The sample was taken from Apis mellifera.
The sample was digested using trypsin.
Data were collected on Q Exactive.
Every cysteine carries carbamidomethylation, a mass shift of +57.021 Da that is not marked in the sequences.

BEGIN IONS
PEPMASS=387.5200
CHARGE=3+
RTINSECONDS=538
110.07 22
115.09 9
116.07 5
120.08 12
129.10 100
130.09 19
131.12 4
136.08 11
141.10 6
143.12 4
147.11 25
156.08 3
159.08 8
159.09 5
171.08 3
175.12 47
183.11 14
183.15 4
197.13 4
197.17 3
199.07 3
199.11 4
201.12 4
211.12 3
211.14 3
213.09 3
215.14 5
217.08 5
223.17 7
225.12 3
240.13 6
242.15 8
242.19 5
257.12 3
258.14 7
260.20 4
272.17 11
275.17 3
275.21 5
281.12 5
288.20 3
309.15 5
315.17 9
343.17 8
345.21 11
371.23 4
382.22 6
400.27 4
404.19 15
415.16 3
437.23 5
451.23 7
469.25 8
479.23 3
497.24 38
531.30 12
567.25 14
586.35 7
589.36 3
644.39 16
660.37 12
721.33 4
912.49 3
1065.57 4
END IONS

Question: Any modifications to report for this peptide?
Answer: No.

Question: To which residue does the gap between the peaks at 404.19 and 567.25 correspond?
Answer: The residue matching the gap of 163.06 is tyrosine (Y), residue mass 163.06.

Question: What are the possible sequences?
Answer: DARPGPYNDR
Estimated confidence: 99%
Other contenders: none

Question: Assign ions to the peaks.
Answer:
175.12 y(1)
497.24 b(5)
404.19 y(3)
567.25 y(4)
136.08 imm Y
315.17 a(3)
343.17 b(3)
469.25 a(5)
159.08 a(2)
382.22 internal ARPG
721.33 y(6)
479.23 b(5)-H2O

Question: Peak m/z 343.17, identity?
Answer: The ion at m/z 343.17 is b(3), corresponding to the first 3 residues (DAR), charge 1+.

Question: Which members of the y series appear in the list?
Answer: y1, y3, y4 and y6.

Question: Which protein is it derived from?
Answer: Spidroin-2 isoform X1 (409486, A0A7M7MP74), residues 111 to 120.

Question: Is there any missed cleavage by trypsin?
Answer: Missed cleavages: none.